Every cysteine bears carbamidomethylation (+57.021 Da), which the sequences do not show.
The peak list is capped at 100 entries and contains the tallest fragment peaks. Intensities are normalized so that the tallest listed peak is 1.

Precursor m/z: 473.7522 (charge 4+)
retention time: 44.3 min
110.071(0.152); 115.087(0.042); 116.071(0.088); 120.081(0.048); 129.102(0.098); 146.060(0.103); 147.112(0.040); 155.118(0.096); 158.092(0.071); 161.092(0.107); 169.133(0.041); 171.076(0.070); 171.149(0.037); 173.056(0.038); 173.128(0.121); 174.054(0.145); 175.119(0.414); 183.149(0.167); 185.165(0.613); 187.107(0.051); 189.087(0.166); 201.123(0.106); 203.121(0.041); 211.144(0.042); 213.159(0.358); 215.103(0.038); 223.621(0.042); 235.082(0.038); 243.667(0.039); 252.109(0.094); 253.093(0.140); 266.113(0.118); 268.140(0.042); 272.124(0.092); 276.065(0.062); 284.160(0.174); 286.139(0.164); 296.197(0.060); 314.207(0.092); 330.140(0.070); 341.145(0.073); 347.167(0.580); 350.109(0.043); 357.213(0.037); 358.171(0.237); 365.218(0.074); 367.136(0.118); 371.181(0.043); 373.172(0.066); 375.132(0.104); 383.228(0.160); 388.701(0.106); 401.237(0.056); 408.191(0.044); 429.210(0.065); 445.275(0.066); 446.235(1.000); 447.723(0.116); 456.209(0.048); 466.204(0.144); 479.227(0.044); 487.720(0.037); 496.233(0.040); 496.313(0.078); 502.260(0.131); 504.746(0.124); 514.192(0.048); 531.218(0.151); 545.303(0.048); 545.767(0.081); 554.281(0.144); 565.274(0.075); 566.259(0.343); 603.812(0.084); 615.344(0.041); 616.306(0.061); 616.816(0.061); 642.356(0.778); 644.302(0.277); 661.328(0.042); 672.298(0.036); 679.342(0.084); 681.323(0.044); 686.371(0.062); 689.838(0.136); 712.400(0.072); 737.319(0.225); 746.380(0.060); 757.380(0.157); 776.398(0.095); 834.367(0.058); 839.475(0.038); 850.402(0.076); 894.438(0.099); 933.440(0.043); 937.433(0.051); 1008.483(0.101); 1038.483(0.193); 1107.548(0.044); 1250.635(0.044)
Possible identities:
- LVTSIGDVVNHDPVVGDR [0.99]
Chemical formula: C81H134N24O28
Monoisotopic mass: 1890.9799 Da
Precursor error: -0.1 ppm
Share of listed intensity explained: 63%
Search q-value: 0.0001
Protein's organism: Homo sapiens
Precursor neutral mass: 1890.980 Da
Peak assignments: {"110.071": "immonium H", "158.092": "y1-NH3", "161.092": "internal-TS-CO", "171.076": "internal-TS-H2O", "173.056": "internal-GD", "173.128": "internal-VT-CO", "175.119": "y1", "185.165": "a2", "187.107": "internal-DV-CO", "189.087": "internal-TS", "201.123": "internal-VT", "213.159": "b2", "215.103": "internal-DV", "223.621": "y4(2+)", "252.109": "internal-NH", "253.093": "internal-HD", "272.124": "internal-GDV", "286.139": "internal-IGD", "296.197": "b3-H2O", "314.207": "b3", "330.140": "y3-NH3", "347.167": "y3", "367.136": "internal-NHD", "373.172": "internal-SIGD", "383.228": "b4-H2O", "401.237": "b4", "429.210": "y4-NH3", "446.235": "y4", "447.723": "y8(2+)", "466.204": "internal-VNHD", "496.233": "y9-NH3(2+)", "496.313": "b5-H2O", "504.746": "y9(2+)", "545.303": "y5", "545.767": "y10-NH3(2+)", "554.281": "y10(2+)", "603.812": "y11(2+)", "616.816": "b12-H2O(2+)", "642.356": "y6", "661.328": "y12(2+)", "681.323": "y13-NH3(2+)", "686.371": "b7", "689.838": "y13(2+)", "746.380": "y14(2+)", "757.380": "y7", "894.438": "y8", "1008.483": "y9", "1107.548": "y10", "1250.635": "b12"}

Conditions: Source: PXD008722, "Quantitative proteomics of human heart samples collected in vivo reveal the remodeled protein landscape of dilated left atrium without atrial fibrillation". This sample is of Homo sapiens origin. The sample: material: right atrium biopsy; clinical group: mitral valve regurgitation; fraction: 3. The peptides come from proteins digested with trypsin. The spectra come from Q Exactive, and fragmentation was by HCD.